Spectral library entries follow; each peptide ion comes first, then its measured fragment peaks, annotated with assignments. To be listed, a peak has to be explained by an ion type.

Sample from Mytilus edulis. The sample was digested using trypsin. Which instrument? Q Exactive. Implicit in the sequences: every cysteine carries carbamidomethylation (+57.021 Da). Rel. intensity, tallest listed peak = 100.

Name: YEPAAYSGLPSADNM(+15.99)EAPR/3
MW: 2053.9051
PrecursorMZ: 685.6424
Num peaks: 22
175.118 23 y(1)
240.133 62 PAA internal
265.117 52 a(2)
272.170 47 y(2)
293.112 31 b(2)
343.207 26 y(3)
403.193 11 PAAY internal
472.250 19 y(4)
520.240 19 y(10)-CH4SO^2+
532.237 20 b(5)
547.247 23 PAAYSG internal
552.240 31 y(10)^2+
669.323 27 y(6)-CH4SO
733.327 22 y(6)
839.352 24 b(8)
848.347 12 y(7)
855.390 32 y(8)-CH4SO
919.389 26 y(8)
942.428 47 y(9)-CH4SO
1006.423 51 y(9)
1039.477 100 y(10)-CH4SO
1103.470 55 y(10)
Estimated probability: 0.99

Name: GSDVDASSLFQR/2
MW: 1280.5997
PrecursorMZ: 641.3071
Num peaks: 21
101.071 8 Imm-Q
120.080 46 Imm-F
127.050 16 b(2)-H2O
159.076 11 AS internal
175.119 25 y(1)
187.107 28 DV-CO internal
201.124 14 SL internal
215.102 8 DV internal
242.077 46 b(3)-H2O
260.087 38 b(3)
286.149 8 y(2)-NH3
303.176 8 y(2)
360.193 9 y(6)-H2O^2+
433.216 8 y(3)-NH3
450.241 15 y(3)
650.362 17 y(5)
737.393 53 y(6)
808.429 59 y(7)
905.448 9 y(8)-H2O
923.456 100 y(8)
1022.515 13 y(9)
Estimated probability: 0.99

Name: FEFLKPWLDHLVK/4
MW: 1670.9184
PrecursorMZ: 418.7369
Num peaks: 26
120.080 100 Imm-F
129.102 37 y(1)-H2O
130.086 10 y(1)-NH3
147.112 8 y(1)
159.091 2 Imm-W
242.185 2 LK internal
246.180 2 y(2)
249.122 23 a(2)
251.149 3 HL internal
253.091 2 DH internal
256.143 7 PW-CO internal
277.117 9 b(2)
284.138 9 PW internal
359.264 2 y(3)
465.245 2 DHLV internal
479.257 2 LDHL internal
495.277 2 y(8)-H2O^2+
496.323 3 y(4)
504.287 7 y(8)^2+
512.249 4 PWLD internal
611.352 3 y(5)
649.303 8 PWLDH internal
724.432 14 y(6)
762.388 8 PWLDHL internal
910.513 9 y(7)
1007.565 11 y(8)
Estimated probability: 0.99

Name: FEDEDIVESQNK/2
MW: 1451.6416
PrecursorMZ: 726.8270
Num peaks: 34
101.071 4 Imm-Q
102.055 10 Imm-E
120.080 100 Imm-F
129.102 26 y(1)-H2O
130.086 9 y(1)-NH3
147.112 10 y(1)
198.087 2 SQ-H2O internal
201.122 2 DI-CO internal
216.097 4 SQ internal
217.080 2 ES internal
227.067 6 ED-H2O internal
229.117 8 DI internal
244.128 3 y(2)-NH3
245.076 15 ED internal
249.123 42 a(2)
261.155 11 y(2)
277.117 21 b(2)
360.103 17 DED internal
371.202 3 y(3)-H2O
372.189 3 y(3)-NH3
389.211 2 y(3)
392.144 10 b(3)
473.186 2 DEDI internal
476.245 25 y(4)
587.276 6 y(5)-H2O
605.284 24 y(5)
618.205 2 b(5)-H2O
636.211 8 b(5)
704.358 30 y(6)
817.436 9 y(7)
932.461 13 y(8)
1061.493 7 y(9)
1176.537 15 y(10)
1305.560 2 y(11)
Estimated probability: 0.99

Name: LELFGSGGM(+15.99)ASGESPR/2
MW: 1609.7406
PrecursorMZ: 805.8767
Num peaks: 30
120.081 24 Imm-F
175.118 13 y(1)
205.097 5 FG internal
215.138 41 a(2)
233.165 16 LF-CO internal
243.134 100 b(2)
261.159 8 LF internal
272.170 12 y(2)
318.181 3 LFG internal
356.218 29 b(3)
359.202 15 y(3)
545.266 17 y(5)
628.274 8 y(13)^2+
632.298 28 y(6)
703.339 23 y(7)
786.378 4 y(8)-CH4SO
796.879 3 parent-H2O^2+
843.395 11 y(9)-CH4SO
900.410 30 y(10)-CH4SO
907.389 14 y(9)
964.417 29 y(10)
987.452 24 y(11)-CH4SO
1044.467 84 y(12)-CH4SO
1051.444 23 y(11)
1108.467 56 y(12)
1191.543 45 y(13)-CH4SO
1237.525 6 y(13)-H2O
1255.542 26 y(13)
1304.621 14 y(14)-CH4SO
1368.625 9 y(14)
Estimated probability: 0.99